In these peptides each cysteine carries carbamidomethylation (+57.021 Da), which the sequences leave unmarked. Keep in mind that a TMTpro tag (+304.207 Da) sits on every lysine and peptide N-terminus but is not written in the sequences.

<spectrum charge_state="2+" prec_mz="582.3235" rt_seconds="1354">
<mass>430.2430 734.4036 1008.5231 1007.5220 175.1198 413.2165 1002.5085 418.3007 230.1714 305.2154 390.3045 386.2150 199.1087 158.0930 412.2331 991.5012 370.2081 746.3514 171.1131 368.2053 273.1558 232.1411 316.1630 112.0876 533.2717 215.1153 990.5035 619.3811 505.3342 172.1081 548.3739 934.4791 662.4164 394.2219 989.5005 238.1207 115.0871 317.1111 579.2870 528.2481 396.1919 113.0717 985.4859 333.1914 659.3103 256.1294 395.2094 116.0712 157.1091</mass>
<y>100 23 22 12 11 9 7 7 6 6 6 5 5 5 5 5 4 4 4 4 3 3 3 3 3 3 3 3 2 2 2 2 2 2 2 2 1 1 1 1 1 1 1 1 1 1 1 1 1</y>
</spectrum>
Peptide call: ISGGDPTGR, probability 99%
Mods: only the fixed ones | Molecular formula: C42[13C]7H83N13[15N]2O17 | Calculated mass: 1162.6267 Da | Intensity explained: 69% | Bond coverage: 7 of 8 | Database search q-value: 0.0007 | Organism: Mus musculus | Order not shown by the fragments: none
Annotated peaks: y1 = 175.1198, y2 = 232.1411, y3 = 333.1914, y4 = 430.2430, y7 = 659.3103, y8 = 746.3514, b1 = 418.3007, b2 = 505.3342, b4 = 619.3811, b5 = 734.4036, y1-H2O = 157.1091, y1-NH3 = 158.0930, y2-NH3 = 215.1153, y3-NH3 = 316.1630, y4-H2O = 412.2331, y4-NH3 = 413.2165, y5-NH3 = 528.2481, a1 = 390.3045, int PT-CO = 171.1131, int PT = 199.1087, int PTG-H2O = 238.1207, int PTG = 256.1294, int SGGD = 317.1111, imm(R-NH3) = 112.0876, tag ion = 305.2154

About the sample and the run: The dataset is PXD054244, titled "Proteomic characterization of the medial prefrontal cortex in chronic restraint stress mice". Sample: Mus musculus. Enzymatic digestion was performed using trypsin. The mass spectrometer was Orbitrap Fusion Lumos.